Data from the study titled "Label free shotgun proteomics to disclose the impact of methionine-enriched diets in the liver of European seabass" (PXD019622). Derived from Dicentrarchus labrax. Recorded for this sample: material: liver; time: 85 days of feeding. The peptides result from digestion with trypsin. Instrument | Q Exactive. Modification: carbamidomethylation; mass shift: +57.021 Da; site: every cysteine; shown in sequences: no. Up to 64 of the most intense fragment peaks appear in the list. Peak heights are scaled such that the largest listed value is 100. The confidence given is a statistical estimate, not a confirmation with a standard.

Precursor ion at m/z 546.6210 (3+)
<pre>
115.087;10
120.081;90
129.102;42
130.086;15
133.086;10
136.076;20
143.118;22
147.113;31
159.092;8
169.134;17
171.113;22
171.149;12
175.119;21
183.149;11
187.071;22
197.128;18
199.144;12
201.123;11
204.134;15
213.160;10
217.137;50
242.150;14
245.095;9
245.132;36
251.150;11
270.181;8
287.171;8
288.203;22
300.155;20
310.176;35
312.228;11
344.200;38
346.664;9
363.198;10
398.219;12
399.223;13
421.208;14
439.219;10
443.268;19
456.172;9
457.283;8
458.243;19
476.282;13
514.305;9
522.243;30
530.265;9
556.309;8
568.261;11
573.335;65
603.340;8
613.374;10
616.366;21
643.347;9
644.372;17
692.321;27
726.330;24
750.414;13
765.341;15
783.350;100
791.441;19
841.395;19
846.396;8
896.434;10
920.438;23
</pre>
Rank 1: MIVVLGEIGGTEEYK
Match confidence: 99%
Chemical formula: C73H120N16O24S
Precursor mass error: +1.8 ppm
Explained intensity: 42%
Backbone bonds with an ion: 11 of 14
Precursor neutral mass: 1636.841 Da
Order taken from the database: M1-I2, L5-G6, G10-T11
Labelled peaks: 783.350 (y7); 217.137 (a2); 129.102 (y1-H2O); 344.200 (b3); 245.132 (b2); 310.176 (y2); 147.113 (y1); 726.330 (y6); 136.076 (imm(Y)); 300.155 (int(LGE)); 443.268 (b4); 765.341 (y7-H2O); 130.086 (y1-NH3); 421.208 (y3-H2O); 399.223 (int(VLGE)); 568.261 (y4); 312.228 (int(IVV)); 439.219 (y3); 613.374 (b6); 896.434 (y8); 270.181 (int(VLG))